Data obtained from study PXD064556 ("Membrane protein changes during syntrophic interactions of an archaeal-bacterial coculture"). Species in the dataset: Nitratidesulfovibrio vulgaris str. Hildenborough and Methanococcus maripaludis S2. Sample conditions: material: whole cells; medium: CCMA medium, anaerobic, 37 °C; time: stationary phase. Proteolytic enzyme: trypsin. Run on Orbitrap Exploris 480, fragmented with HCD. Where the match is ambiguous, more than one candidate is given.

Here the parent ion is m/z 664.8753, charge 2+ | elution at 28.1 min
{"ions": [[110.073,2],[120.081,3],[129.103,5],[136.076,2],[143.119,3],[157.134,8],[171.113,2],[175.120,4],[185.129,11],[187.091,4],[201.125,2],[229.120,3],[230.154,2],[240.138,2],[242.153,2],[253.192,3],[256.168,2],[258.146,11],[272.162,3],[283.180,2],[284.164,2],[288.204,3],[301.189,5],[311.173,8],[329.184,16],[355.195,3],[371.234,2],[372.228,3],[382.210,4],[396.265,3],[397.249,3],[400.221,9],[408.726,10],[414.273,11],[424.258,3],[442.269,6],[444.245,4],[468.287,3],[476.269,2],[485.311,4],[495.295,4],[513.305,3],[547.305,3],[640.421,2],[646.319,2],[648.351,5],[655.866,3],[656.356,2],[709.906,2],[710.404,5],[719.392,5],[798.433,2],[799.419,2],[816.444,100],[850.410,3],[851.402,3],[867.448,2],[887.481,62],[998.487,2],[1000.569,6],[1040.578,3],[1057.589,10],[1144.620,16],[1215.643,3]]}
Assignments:
  143.119 int GI-CO
  157.134 a2+
  171.113 int GI
  175.120 y1+
  185.129 b2+
  240.138 int APA
  242.153 int GIA
  258.146 int SGI
  272.162 b3+
  301.189 a4+
  311.173 b4-H2O+
  329.184 b4+
  408.726 y8++
  414.273 a5+
  424.258 b5-H2O+
  442.269 b5+
  444.245 y9++
  476.269 y4+
  485.311 a6+
  495.295 b6-H2O+
  513.305 b6+
  547.305 y5+
  648.351 y6+
  655.866 precursor-H2O++
  656.356 precursor-NH3++
  719.392 y7+
  798.433 y8-H2O+
  799.419 y8-NH3+
  816.444 y8+
  887.481 y9+
  1000.569 y10+
  1057.589 y11+
  1144.620 y12+
Peptide: LASGIAPATAMLGR
Assignment confidence: very strong, 99%
Modifications: none | Precursor mass error: +5.9 ppm | Intensity explained: 79% | Cleavages seen: 10 of 13 | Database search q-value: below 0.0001 | Protein's organism: Nitratidesulfovibrio vulgaris | Measured neutral mass: 1327.736 Da | Residues the ladder does not order: L1-A2, M11-G13